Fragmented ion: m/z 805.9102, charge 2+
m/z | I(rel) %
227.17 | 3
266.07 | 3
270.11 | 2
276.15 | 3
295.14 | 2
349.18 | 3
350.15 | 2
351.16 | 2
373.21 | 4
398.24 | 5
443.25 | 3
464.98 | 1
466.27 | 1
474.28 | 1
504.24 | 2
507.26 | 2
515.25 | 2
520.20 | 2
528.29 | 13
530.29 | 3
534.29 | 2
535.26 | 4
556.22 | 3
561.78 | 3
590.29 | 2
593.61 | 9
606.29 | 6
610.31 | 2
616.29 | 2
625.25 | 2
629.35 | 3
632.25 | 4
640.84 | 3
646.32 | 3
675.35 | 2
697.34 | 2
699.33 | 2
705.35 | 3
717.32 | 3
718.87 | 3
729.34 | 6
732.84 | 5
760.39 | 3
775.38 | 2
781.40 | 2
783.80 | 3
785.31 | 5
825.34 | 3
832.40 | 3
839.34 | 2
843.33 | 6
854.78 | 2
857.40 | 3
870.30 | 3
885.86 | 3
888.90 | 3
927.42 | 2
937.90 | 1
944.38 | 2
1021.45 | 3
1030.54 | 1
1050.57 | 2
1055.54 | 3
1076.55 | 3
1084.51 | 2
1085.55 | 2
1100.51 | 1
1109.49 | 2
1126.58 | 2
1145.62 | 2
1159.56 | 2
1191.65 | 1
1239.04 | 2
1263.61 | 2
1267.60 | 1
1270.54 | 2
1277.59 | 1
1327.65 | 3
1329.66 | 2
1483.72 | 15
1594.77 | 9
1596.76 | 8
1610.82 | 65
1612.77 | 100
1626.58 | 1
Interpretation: KGYWASYNIPFHK, 0.90
PTMs: none
Chemical formula: C79H107N19O18
Precursor mass error: +1.1 ppm
Matched intensity: 23%
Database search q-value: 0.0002
Neutral mass: 1609.806 Da
Order not fixed by the main ion series: K1-Y3, S6-I9, P10-F11, H12-K13
Marked peaks: y4 = 528.29, y9 = 1076.55, b3 = 349.18, b4 = 535.26, b5 = 606.29, b11 = 1327.65, precursor = 1610.82

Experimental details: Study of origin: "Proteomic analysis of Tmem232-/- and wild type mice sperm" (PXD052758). The sample under study is from Mus musculus. The sample: material: sperm from caudal epididymis; time: 8 weeks old; multiplexed genotypes: Tmem232 knockout and wild type. The proteins underwent trypsin digestion. The peptides were measured on timsTOF Pro. Fragment m/z values are singly charged equivalents where a charge could be assigned, and as recorded otherwise.